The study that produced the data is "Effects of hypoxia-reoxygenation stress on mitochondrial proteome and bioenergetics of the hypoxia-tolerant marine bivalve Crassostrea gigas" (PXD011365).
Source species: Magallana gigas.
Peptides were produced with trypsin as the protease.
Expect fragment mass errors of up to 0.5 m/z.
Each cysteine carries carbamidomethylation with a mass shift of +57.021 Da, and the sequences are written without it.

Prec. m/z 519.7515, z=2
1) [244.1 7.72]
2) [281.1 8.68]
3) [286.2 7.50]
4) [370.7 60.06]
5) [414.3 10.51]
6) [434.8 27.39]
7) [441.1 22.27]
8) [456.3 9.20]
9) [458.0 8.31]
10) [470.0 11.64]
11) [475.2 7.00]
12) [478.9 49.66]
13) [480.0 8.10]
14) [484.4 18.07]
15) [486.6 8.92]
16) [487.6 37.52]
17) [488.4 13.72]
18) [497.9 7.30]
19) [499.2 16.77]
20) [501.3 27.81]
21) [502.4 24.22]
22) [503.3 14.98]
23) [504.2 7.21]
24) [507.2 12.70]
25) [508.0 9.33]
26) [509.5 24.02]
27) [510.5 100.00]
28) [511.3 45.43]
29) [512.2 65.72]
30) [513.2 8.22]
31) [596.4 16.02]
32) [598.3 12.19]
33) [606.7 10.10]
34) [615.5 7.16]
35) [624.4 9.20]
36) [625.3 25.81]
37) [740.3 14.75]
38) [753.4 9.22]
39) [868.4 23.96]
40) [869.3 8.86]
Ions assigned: 441.1 y3 +M(+15.99)M(+15.99)K; 512.2 y4 +A; 625.3 y5 +I; 753.4 y6 +Q; 868.4 y7 +D; 434.8 y7²⁺; 286.2 b3 +VAD; 414.3 b4 +Q; 598.3 b6 +IA; 510.5 parent-H2O²⁺; 513.2 y4+i; 869.3 y7+i
Candidate sequences:
  VADQIAM(+15.99)M(+15.99)K | 0.99
Chemical formula: C42H75N11O15S2
Precursor error: -0.1 ppm
Matched intensity: 39%
Cleavages seen: 5 of 8
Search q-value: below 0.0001
Order not fixed by the main ion series: V1-A2, M7-K9